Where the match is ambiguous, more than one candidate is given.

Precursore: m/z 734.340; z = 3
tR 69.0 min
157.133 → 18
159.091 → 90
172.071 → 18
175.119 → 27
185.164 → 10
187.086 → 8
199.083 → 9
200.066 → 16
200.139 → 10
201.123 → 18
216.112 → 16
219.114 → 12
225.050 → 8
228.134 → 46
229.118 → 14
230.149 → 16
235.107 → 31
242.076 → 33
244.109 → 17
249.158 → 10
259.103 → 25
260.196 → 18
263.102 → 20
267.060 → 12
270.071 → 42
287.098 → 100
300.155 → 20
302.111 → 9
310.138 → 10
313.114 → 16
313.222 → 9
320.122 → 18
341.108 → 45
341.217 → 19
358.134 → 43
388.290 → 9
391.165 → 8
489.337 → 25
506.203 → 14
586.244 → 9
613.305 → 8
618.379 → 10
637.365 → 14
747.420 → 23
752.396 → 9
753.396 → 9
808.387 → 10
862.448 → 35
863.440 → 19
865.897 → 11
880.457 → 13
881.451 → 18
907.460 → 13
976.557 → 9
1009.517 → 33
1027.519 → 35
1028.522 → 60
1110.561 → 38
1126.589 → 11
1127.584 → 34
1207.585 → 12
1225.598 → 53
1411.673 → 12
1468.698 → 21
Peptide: (cam)-NDAIDFGWDTFDEETKLK
Estimated probability: 75%
Alternatives: ND(cam)AIDFGWDTFDEETKLK (confidence 10%)
The peaks do not settle the modification site.
Measured neutral mass: 2199.998 Da
Explained peaks (top candidate):
157.133 → 18 <?>
159.091 → 90 <W immonium>
172.071 → 18 <b1>
175.119 → 27 <?>
185.164 → 10 <?>
187.086 → 8 <?>
199.083 → 9 <?>
200.066 → 16 <?>
200.139 → 10 <?>
201.123 → 18 <ID-CO internal>
216.112 → 16 <GW-CO internal>
219.114 → 12 <?>
225.050 → 8 <?>
228.134 → 46 <?>
229.118 → 14 <ID internal>
230.149 → 16 <TK internal>
235.107 → 31 <DF-CO internal>
242.076 → 33 <?>
244.109 → 17 <GW internal>
249.158 → 10 <?>
259.103 → 25 <a2>
260.196 → 18 <y2>
263.102 → 20 <DF internal>
267.060 → 12 <?>
270.071 → 42 <b2-NH3>
287.098 → 100 <b2>
300.155 → 20 <DAI internal>
302.111 → 9 <WD internal>
310.138 → 10 <?>
313.114 → 16 <?>
313.222 → 9 <?>
320.122 → 18 <DFG internal>
341.108 → 45 <b3-NH3>
341.217 → 19 <?>
358.134 → 43 <b3>
388.290 → 9 <y3>
391.165 → 8 <?>
489.337 → 25 <y4>
506.203 → 14 <DFGW internal>
586.244 → 9 <b5>
613.305 → 8 <y10²⁺>
618.379 → 10 <y5>
637.365 → 14 <?>
747.420 → 23 <y6>
752.396 → 9 <?>
753.396 → 9 <?>
808.387 → 10 <y13²⁺>
862.448 → 35 <y7>
863.440 → 19 <?>
865.897 → 11 <y14²⁺>
880.457 → 13 <?>
881.451 → 18 <?>
907.460 → 13 <?>
976.557 → 9 <?>
1009.517 → 33 <y8>
1027.519 → 35 <?>
1028.522 → 60 <?>
1110.561 → 38 <y9>
1126.589 → 11 <?>
1127.584 → 34 <?>
1207.585 → 12 <y10-H2O>
1225.598 → 53 <y10>
1411.673 → 12 <y11>
1468.698 → 21 <y12>

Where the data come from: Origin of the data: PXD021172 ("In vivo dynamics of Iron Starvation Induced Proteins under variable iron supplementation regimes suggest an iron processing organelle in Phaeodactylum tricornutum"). Sample source (organism): Phaeodactylum tricornutum. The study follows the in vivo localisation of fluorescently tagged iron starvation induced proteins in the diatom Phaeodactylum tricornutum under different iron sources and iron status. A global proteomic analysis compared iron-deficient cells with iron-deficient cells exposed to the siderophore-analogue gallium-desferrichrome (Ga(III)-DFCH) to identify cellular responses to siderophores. Cells grown in Mf medium, then 3 days iron-deficient ± 1 µM Ga(III)-DFCH; sonication with digitonin, acetone precipitation, trypsin digestion, ZipTip desalting; nanoLC C18 50 cm, 2 h gradient, Q Exactive Plus, HCD Top20 DDA. Experimental condition: material: cells. Cleaved with trypsin. Source instrument: Q Exactive Plus.